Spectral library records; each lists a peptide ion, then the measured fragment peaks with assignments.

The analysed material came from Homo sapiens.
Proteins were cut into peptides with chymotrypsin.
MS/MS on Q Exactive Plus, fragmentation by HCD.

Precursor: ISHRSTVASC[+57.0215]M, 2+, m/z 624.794
104.053, 0.128 (immonium M)
105.066, 0.224
133.043, 0.642 (immonium C(cam))
150.058, 0.299 (y1)
213.033, 0.115
220.074, 0.104 (int(SC[+57.0215]-CO))
248.069, 0.617 (int(SC[+57.0215]))
292.078, 0.236 (y2-H2O)
293.061, 0.163
301.095, 0.122
310.088, 1.000 (y2)
370.198, 0.125
377.221, 0.148
391.220, 0.203 (b7(2+))
397.120, 0.230 (y3)
426.737, 0.419 (b8(2+))
461.248, 0.288 (b9-H2O(2+))
468.157, 0.096 (y4)
470.254, 0.233 (b9(2+))
478.766, 0.145
495.759, 0.159
524.734, 0.124 (y9(2+))
527.265, 0.172
536.271, 0.155
541.263, 0.155 (b10-H2O(2+))
550.267, 0.151 (b10(2+))
568.253, 0.106 (y10(2+))
682.363, 0.165 (b6)
739.382, 0.118
753.434, 0.196 (a7)
781.429, 0.509 (b7)
824.470, 0.235 (a8)
852.467, 0.752 (b8)
911.499, 0.160 (a9)
921.488, 0.551 (b9-H2O)
939.499, 0.569 (b9)
1008.521, 0.129
1048.462, 0.109 (y9)
1099.529, 0.106 (b10)
1135.500, 0.128 (y10)
Confidence: 99%